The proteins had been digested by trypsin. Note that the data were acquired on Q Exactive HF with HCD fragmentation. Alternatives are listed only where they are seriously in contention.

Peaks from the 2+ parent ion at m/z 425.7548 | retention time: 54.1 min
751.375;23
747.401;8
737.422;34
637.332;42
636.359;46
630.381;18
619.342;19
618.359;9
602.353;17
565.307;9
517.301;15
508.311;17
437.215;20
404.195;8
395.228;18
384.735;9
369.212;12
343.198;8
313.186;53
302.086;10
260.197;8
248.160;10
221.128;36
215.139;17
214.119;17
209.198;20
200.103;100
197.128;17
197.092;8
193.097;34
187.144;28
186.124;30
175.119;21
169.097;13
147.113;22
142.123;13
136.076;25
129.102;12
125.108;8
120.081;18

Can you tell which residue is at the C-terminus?
K, lysine.

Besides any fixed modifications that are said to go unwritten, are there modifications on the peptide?
No, there is none to report.

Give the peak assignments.
120.081 -> F immonium | 129.102 -> y1-H2O | 147.113 -> y1 | 187.144 -> a2 | 197.128 -> b2-H2O | 215.139 -> b2 | 248.160 -> y2 | 343.198 -> b3 | 369.212 -> y6^2 | 395.228 -> y3 | 508.311 -> y4 | 618.359 -> y5-H2O | 619.342 -> y5-NH3 | 737.422 -> y6

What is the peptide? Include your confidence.
LTQIFTK
Confidence: 0.99

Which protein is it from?
Cell division protein FtsA (ftsA, A0A3S6QPR8, Liquorilactobacillus hordei), residues 302 to 308.

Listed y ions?
y1, y2, y3, y4 and y6.